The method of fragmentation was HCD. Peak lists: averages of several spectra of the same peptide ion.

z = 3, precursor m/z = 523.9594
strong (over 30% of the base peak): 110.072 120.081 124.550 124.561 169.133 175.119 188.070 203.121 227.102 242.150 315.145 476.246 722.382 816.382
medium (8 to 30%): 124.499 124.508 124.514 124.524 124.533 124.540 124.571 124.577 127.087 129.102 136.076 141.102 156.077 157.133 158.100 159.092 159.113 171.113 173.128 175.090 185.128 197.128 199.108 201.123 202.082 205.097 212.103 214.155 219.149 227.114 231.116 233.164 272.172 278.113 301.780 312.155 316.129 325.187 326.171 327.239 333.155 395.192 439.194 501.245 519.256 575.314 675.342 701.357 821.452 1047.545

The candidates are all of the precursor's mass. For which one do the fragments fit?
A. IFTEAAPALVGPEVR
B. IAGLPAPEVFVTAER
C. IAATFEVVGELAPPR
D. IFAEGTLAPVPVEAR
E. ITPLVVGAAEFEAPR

Final answer: B, IAGLPAPEVFVTAER.

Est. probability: 99%
Peak identities:
175.119 y1
476.246 y4
575.314 y5
722.382 y6
821.452 y7
1047.545 y9
185.128 b2
242.150 b3
157.133 a2
214.155 a3
326.171 internal PEV
395.192 internal PAPE
120.081 imm. F